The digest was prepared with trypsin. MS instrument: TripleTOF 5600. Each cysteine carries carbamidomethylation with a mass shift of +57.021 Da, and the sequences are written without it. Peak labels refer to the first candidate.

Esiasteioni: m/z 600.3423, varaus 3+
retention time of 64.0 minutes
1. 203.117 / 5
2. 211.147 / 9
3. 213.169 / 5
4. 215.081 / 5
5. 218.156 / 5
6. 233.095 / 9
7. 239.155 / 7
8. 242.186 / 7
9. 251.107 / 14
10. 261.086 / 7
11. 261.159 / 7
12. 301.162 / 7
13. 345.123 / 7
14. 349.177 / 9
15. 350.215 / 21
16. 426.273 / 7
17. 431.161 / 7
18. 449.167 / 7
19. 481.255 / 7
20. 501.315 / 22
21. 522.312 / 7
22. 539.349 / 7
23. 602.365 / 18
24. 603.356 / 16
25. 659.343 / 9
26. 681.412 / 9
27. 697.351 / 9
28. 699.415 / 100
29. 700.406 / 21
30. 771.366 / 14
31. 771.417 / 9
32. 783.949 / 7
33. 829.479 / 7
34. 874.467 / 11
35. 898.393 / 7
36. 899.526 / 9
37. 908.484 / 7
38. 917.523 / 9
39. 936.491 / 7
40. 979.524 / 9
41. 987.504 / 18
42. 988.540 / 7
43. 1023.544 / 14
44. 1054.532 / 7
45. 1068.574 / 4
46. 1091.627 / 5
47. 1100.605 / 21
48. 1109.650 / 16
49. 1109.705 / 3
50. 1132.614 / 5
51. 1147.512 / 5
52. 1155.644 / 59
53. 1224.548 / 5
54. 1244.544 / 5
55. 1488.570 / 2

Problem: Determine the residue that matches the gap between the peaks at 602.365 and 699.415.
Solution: For a gap of 97.050, the match is proline (P), with residue mass 97.053.

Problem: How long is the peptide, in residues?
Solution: It has 17 residues.

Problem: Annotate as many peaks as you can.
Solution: 501.315 [y5], 602.365 [y6], 699.415 [y7], 350.215 [y7^2], 899.526 [y9], 1109.650 [y11], 783.949 [y15^2], 233.095 [b2], 449.167 [b4], 987.504 [b9], 1100.605 [b10], 681.412 [y7-H2O], 215.081 [b2-H2O], 431.161 [b4-H2O], 242.186 [int(LK)], 426.273 [int(KPLS)]

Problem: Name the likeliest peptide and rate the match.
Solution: MTTDLKPLSLPTGLGVR
How sure: almost certain, 99%
Not ruled out: none in contention

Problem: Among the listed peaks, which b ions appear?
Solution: b2, b4, b9 and b10.

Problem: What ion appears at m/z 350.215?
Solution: m/z: 350.215 | Ion: y7^2 | Description: the last 7 residues (PTGLGVR), charge 2+

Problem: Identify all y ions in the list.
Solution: y5, y6, y7, y9, y11 and y15.